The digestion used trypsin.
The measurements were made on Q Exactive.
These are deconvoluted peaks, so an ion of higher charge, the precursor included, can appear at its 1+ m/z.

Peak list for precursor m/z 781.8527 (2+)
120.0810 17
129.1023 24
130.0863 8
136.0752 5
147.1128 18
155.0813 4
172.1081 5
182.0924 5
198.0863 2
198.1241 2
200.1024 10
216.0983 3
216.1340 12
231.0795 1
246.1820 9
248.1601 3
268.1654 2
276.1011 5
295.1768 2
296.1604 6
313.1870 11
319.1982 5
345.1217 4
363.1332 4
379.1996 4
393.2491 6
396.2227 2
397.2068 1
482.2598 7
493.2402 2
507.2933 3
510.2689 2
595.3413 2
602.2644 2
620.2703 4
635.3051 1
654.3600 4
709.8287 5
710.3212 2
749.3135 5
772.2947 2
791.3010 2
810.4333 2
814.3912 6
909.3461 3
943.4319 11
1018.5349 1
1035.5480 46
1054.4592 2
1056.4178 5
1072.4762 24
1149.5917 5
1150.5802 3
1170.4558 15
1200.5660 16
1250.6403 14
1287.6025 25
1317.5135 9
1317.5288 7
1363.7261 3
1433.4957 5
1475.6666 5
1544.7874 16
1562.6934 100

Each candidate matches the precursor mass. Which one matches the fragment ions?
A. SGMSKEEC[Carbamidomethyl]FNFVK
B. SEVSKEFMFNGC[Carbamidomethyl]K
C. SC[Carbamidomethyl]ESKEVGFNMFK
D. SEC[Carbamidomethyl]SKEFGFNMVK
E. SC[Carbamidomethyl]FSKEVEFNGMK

It is A, SGMSKEEC[Carbamidomethyl]FNFVK. Tally of matched b and y ions: 20 for A, 2 for B, 2 for C, 4 for D and 2 for E.

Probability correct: 99%
Assignments: imm F = 120.0810; y1-H2O = 129.1023; y1-NH3 = 130.0863; y1 = 147.1128; y2 = 246.1820; b3 = 276.1011; b4-H2O = 345.1217; b4 = 363.1332; y3 = 393.2491; y4 = 507.2933; b6-H2O = 602.2644; b6 = 620.2703; y10-H2O²⁺ = 635.3051; y5 = 654.3600; y11²⁺ = 709.8287; b7 = 749.3135; y6 = 814.3912; b8 = 909.3461; y7 = 943.4319; y8-H2O = 1054.4592; b9 = 1056.4178; y8 = 1072.4762; b10 = 1170.4558; y9 = 1200.5660; y10 = 1287.6025; b11 = 1317.5288; y12 = 1475.6666; precursor = 1562.6934